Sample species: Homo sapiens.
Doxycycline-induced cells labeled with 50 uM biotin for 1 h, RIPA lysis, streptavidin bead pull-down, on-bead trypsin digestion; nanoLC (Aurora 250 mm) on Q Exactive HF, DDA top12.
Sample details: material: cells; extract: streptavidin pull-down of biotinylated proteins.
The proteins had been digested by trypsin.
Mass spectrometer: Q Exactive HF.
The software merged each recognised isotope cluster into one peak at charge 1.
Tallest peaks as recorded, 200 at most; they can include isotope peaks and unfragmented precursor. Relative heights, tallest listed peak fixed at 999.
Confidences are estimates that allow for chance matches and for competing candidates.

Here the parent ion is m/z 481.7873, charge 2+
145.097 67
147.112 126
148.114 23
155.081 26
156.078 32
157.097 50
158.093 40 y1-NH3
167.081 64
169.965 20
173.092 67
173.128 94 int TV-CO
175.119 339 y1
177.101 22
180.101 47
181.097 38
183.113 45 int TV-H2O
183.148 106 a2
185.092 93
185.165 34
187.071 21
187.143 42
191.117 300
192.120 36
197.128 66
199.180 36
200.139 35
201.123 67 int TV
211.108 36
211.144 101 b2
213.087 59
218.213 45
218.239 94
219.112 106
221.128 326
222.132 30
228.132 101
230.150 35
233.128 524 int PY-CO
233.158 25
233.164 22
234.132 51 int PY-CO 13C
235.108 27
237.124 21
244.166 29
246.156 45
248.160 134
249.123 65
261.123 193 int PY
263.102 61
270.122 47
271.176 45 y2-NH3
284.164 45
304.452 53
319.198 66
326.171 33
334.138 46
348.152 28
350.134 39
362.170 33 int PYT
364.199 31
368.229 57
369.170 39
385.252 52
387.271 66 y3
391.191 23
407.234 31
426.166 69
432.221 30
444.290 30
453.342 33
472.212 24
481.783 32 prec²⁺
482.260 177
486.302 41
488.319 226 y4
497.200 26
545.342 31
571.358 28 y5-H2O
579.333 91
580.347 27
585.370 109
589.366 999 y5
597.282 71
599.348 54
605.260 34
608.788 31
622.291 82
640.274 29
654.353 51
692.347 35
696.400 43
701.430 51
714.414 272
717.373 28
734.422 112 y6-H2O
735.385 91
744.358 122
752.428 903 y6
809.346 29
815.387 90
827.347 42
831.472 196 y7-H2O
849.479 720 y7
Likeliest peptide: IPYTTVLR (confidence 99%)
Theoretical neutral mass: 961.5597 Da
Precursor mass error: +0.4 ppm
Intensity explained: 50%
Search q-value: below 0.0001
Precursor neutral mass: 961.560 Da